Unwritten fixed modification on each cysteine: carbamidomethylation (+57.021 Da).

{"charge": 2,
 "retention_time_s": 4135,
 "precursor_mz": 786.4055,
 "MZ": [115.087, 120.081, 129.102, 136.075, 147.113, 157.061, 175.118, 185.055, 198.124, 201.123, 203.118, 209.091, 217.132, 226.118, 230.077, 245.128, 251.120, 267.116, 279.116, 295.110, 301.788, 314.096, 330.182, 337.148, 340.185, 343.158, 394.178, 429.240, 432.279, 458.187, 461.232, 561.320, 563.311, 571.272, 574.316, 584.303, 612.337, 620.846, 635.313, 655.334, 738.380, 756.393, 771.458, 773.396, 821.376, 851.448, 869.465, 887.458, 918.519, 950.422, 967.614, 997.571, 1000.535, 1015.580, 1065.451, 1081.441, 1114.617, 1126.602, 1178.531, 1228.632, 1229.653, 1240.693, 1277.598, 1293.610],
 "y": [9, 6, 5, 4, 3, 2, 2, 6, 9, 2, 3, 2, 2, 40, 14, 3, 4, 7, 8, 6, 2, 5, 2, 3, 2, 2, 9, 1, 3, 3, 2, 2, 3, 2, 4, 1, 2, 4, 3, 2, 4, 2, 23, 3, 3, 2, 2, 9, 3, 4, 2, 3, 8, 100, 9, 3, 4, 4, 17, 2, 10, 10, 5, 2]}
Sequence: DSEPQPFPLEATLK, probability 99%
PTMs: none; Chemical formula: C71H110N16O24; Theoretical neutral mass: 1570.7879 Da; Explained intensity: 56%; Bonds covered: 7 of 13; From protein: Target of rapamycin complex subunit LST8 (SMACR_05602, A0A8S8ZIG7); Position in protein: 245-258; Taxon: Sordaria macrospora; Neutral mass: 1570.796 Da; Order not fixed by the main ion series: D1-E3, P4-Q5, P8-L9, A11-L13
Assigned peaks: 147.113 is y1 +K | 432.279 is y4 +ATL | 561.320 is y5 +E | 771.458 is y7 +PL | 918.519 is y8 +F | 1015.580 is y9 +P | 1240.693 is y11 +PQ | 620.846 is y11^2 | 129.102 is y1-18 | 997.571 is y9-18 | 1126.602 is y10-17 | 563.311 is y10-18^2 | 612.337 is y11-17^2 | 185.055 is b2-18 | 314.096 is b3-18 | 198.124 is int(PQ-28) | 217.132 is int(PF-28) | 226.118 is int(PQ) | 245.128 is int(PF) | 340.185 is int(PLE) | 584.303 is int(PFPLE) | 120.081 is immonium F

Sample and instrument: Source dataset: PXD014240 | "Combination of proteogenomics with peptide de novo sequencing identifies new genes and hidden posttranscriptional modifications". Biological source: Sordaria macrospora. Sample details: strain: R19027 (wild type); genotype: wild type; genome: PRJNA391581; material: mycelium; time: 7 days; medium: BMM liquid medium; method: trypsin digestion, pH 8. Digestion: trypsin.